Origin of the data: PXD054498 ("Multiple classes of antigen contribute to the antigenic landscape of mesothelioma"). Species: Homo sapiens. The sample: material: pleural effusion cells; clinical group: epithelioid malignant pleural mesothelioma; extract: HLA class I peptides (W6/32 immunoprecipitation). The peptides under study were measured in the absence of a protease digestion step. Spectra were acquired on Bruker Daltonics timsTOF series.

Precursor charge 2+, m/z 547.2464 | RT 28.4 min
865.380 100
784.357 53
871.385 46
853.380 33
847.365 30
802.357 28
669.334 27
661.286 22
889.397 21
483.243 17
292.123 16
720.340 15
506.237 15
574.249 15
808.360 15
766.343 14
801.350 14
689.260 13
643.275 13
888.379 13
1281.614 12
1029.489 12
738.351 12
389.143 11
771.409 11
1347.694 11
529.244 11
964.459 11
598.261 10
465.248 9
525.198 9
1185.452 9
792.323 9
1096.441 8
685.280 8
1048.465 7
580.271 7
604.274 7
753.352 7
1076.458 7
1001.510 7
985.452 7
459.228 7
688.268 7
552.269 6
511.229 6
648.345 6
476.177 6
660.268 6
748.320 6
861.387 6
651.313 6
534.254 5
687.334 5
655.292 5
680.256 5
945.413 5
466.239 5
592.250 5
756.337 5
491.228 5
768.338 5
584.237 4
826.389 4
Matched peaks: y2 at 292.123, y5 at 680.256, y6 at 808.360, y7 at 865.380, y8 at 964.459, b6 at 687.334, b7 at 802.357, b8 at 889.397, y3-H2O at 389.143, y7-H2O at 847.365, b5-H2O at 483.243, b6-H2O at 669.334, b7-H2O at 784.357, b8-H2O at 871.385, a8 at 861.387, int. GKSW at 459.228, int. SWDS at 476.177
Likeliest peptide: EVGKSWDSW [99%]
Molecular formula: C50H68N12O16 | Monoisotopic mass: 1092.4876 Da | Mass error: -8.6 ppm | Explained intensity: 48% | Bonds covered: 7 of 8 | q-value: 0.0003 | Source protein: Rab3 GTPase-activating protein catalytic subunit (RAB3GAP1, Q15042) | Residues: 570-578 | Taxon: Homo sapiens | Neutral mass: 1092.478 Da | Order not shown by the fragments: S5-W6